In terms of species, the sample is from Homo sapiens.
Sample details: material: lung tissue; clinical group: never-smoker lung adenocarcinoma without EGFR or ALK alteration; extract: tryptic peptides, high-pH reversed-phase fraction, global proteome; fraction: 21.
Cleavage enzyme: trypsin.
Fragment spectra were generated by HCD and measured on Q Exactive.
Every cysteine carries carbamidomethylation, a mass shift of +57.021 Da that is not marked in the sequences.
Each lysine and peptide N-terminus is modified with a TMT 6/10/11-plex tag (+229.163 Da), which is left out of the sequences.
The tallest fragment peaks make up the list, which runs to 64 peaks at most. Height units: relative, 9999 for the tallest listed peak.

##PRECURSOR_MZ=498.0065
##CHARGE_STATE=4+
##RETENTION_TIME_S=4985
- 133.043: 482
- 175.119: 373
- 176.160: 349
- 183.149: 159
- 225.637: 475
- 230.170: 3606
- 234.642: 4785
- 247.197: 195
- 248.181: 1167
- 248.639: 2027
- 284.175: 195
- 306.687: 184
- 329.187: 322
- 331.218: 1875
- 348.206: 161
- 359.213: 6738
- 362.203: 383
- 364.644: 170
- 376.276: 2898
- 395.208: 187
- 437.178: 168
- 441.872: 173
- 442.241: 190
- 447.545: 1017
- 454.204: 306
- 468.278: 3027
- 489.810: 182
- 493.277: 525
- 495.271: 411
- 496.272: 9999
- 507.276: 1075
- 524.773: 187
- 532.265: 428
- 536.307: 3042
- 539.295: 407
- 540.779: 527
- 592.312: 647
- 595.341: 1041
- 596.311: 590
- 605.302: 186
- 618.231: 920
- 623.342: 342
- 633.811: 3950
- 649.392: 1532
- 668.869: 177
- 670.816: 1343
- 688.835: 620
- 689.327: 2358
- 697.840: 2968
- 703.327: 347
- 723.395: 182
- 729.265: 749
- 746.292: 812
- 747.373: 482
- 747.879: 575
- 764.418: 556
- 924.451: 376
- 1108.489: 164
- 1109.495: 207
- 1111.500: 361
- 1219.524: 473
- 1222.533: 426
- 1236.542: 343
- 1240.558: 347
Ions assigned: 376.276 [y1], 536.307 [y2], 649.392 [y3], 764.418 [y4], 924.451 [y5], 540.779 [y6²⁺], 605.302 [y7²⁺], 633.811 [y8²⁺], 697.840 [y9²⁺], 747.373 [y10²⁺], 359.213 [b1], 496.272 [b2], 248.639 [b2²⁺], 595.341 [b3], 723.395 [b4], 362.203 [b4²⁺], 670.816 [b9²⁺], 447.545 [b9³⁺], 532.265 [y6-NH3²⁺], 688.835 [y9-H2O²⁺], 689.327 [y9-NH3²⁺], 524.773 [b7-NH3²⁺], 331.218 [a1], 468.278 [a2], 133.043 [imm C(cam)], 230.170 [tag ion], 747.879 [y10²⁺ iso1]
Sequences that fit: {"EHVQGERCDLCK": 0.99}
Modifications: only the fixed ones
Calculated mass: 1987.9974 Da
Bonds covered: 11 of 11
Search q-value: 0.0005
Protein: Laminin subunit beta-3 (LAMB3, Q13751)
Residues: 403-414
Taxon: Homo sapiens
Neutral mass: 1987.997 Da
Order taken from the database: none